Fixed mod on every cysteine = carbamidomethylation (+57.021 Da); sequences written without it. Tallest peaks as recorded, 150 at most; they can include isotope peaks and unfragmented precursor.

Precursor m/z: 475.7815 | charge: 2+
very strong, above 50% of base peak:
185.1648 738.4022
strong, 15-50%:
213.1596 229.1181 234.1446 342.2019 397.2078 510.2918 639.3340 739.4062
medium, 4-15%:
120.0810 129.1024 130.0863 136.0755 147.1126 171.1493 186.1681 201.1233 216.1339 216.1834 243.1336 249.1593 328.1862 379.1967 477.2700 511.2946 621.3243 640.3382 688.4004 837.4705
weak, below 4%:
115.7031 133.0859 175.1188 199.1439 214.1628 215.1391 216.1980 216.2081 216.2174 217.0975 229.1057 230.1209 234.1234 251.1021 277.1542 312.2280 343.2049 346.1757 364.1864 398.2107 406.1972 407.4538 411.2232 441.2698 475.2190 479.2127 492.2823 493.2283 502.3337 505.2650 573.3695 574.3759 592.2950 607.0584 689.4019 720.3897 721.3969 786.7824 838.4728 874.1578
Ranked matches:
1) LVVELYSK (confidence 0.99)
Elemental formula: C45H75N9O13
Theoretical neutral mass: 949.5484 Da
Mass error: +0.0 ppm
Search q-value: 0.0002
Neutral mass: 949.548 Da
Residues the ladder does not order: none
Matched peaks:
mz,ion
185.1648,a2
738.4022,y6
213.1596,b2
229.1181,int VE
397.2078,y3
234.1446,y2
510.2918,y4
342.2019,int VEL
639.3340,y5
739.4062,y6 iso1
837.4705,y7
147.1126,y1
129.1024,y1-18
201.1233,int VE-28
136.0755,Imm-Y
186.1681,a2 iso1
511.2946,y4 iso1
621.3243,y5-18
328.1862,int VVE
243.1336,int EL
216.1339,y2-18
171.1493,int VV-28
249.1593,int LY-28
379.1967,y3-18
130.0863,y1-17
640.3382,y5 iso1
277.1542,int LY
505.2650,int VELY
398.2107,y3 iso1
364.1864,int LYS
441.2698,b4
838.4728,y7 iso1
199.1439,int VV
343.2049,int VEL iso1
720.3897,y6-18
214.1628,b2 iso1
406.1972,int ELY
251.1021,int YS
493.2283,int ELYS
215.1391,int EL-28
721.3969,y6-18 iso1
346.1757,int LYS-18
492.2823,y4-18
230.1209,int VE iso1
312.2280,b3

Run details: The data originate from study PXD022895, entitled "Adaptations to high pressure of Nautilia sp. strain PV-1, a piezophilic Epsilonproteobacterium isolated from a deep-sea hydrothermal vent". Sampled organism(s): Nautilia sp. PV-1. The study examines how hydrostatic pressure affects protein expression in a piezophilic, thermophilic, chemolithoautotrophic deep-sea vent bacterium. Cells were grown in a high-pressure continuous culture at high pressure (20 MPa) and low pressure, and in low-pressure batch culture, and compared by label-free spectral-counting proteomics with two biological and two technical replicates. Proteins were subjected to digestion with trypsin. Instrument = Q Exactive HF.